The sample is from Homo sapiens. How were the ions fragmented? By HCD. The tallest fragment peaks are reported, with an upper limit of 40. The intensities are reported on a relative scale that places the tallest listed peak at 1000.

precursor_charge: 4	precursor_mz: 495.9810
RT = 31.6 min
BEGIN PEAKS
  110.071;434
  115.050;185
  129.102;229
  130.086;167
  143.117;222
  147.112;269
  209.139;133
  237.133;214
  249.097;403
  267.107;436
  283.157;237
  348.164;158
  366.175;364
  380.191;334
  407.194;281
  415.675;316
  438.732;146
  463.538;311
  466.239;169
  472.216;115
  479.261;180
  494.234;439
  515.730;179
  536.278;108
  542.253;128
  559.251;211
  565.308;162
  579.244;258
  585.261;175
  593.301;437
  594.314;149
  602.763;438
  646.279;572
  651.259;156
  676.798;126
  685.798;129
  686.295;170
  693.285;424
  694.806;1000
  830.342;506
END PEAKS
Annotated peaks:
y1 147.112
y3 407.194
y5 579.244
y6 693.285
y7 830.342
y7 2+ 415.675
y8 2+ 472.216
y9 2+ 515.730
y10 2+ 559.251
y11 2+ 602.763
y12 2+ 646.279
y13 2+ 694.806
y13 3+ 463.538
y15 3+ 542.253
y16 3+ 585.261
b2 115.050
b5 494.234
b6 593.301
y1-H2O 129.102
y1-NH3 130.086
y13-H2O 2+ 685.798
y13-NH3 2+ 686.295
b8-H2O 2+ 380.191
a5 466.239
a6 565.308
int(HV-CO) 209.139
int(HV) 237.133
int(EH-H2O) 249.097
int(EH) 267.107
int(EHV-H2O) 348.164
int(EHV) 366.175
int(LEHV) 479.261
Imm-H 110.071
Hits:
1) GGLEHVPSSSSIHNGDMEK (prob. 0.99)
Modifications: none | Precursor error: -2.9 ppm | Share of listed intensity explained: 90% | Bonds covered: 15 of 18 | From protein: BCL2/adenovirus E1B 19 kDa protein-interacting protein 3-like (BNIP3L, O60238) | Protein positions: 55-73 | Order not fixed by the main ion series: G15-D16, M17-E18